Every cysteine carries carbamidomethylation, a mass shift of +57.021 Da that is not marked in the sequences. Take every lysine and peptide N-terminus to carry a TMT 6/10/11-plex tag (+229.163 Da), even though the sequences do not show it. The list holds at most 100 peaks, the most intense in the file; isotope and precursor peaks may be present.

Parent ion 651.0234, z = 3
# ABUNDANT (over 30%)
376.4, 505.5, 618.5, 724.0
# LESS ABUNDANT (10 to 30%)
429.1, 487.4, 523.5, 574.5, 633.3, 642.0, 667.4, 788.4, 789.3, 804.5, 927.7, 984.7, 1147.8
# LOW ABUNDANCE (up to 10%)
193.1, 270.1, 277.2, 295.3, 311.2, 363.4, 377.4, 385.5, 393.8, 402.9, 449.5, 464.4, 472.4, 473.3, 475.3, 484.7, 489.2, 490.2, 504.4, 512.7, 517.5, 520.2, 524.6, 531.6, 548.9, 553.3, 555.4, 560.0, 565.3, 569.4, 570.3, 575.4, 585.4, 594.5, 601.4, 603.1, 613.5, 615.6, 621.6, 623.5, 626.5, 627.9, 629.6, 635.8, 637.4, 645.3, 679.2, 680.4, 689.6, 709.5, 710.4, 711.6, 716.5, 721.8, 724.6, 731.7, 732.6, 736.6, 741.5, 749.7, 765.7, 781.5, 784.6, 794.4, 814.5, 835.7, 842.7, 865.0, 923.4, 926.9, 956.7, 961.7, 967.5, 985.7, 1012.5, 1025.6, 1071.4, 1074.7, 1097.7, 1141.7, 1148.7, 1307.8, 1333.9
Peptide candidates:
- DN[Deamidated]GSPILGYWLEK [likely, 65%]
- another sequence or form [long shot, 35%]
Labelled peaks: y1 376.4; y2 505.5; y3 618.5; y4 804.5; b3 517.5; b6 814.5; b7 927.7; b8 984.7; b9 1147.8; b9(2+) 574.5; b10 1333.9; b10(2+) 667.4; b11(2+) 724.0; b12(2+) 788.4; y2-H2O 487.4; y1+i 377.4; b8+i 985.7; b9+i 1148.7

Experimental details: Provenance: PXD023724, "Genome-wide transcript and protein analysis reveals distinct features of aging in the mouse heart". Species of origin: Mus musculus. Whole hearts lysed in SDS buffer, reduced/alkylated, methanol/chloroform precipitated, Lys-C/trypsin digested, TMT 10-plex labelled, basic reversed-phase fractionated into 24 fractions, LC-MS/MS on Orbitrap Fusion. The sample: strain: Diversity Outbred; material: heart; mixed in run: 10 mice of ages 6, 12 and 18 months, both sexes. The proteins underwent trypsin digestion. The fragmentation method was CID, and the measurements were made on Orbitrap Fusion. Low-resolution MS/MS; allow 0.5 m/z on fragment masses.